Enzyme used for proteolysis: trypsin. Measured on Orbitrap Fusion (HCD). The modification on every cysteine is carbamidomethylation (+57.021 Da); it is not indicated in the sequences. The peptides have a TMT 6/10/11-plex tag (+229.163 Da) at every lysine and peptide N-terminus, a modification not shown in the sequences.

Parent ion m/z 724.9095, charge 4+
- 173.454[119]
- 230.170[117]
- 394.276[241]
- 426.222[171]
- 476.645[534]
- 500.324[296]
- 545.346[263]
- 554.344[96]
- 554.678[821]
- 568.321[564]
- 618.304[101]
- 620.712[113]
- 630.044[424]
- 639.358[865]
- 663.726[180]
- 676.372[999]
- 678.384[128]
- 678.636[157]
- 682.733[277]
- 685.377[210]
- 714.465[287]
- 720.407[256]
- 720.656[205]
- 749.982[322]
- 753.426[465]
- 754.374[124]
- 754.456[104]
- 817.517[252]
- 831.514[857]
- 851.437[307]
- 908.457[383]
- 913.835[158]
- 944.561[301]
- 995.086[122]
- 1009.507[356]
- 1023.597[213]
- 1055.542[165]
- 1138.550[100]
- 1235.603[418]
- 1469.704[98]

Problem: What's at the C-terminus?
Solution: It is alanine (A).

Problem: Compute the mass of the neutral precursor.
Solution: Neutral mass: 2895.609 Da; formula: (m/z − 1.00728) × 4.

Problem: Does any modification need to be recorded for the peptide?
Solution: No, none.

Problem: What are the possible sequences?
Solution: KLSPAKDAYPETGPDAPQRPA (99%)

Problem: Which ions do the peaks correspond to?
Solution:
639.358: y6
831.514: b9++
554.678: b9+++
568.321: y5
476.645: b7+++
753.426: b15+++
630.044: b11+++
1235.603: y12
908.457: y9
1009.507: y10
749.982: b8++
851.437: y8
944.561: b11++
500.324: b8+++
714.465: b7++
682.733: b13+++
720.407: precursor-H2O++++
394.276: b3++
1023.597: b13++
720.656: precursor-NH3++++
663.726: b12+++
426.222: y8++
1055.542: y18++
995.086: b12++
230.170: intact tag
618.304: y12++
1138.550: y11
1469.704: y14

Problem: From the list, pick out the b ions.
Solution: b3, b7, b8, b9, b11, b12, b13 and b15.

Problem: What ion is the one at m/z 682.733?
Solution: It is b13+++ at m/z 682.733: the first 13 residues (KLSPAKDAYPETG), charge 3+.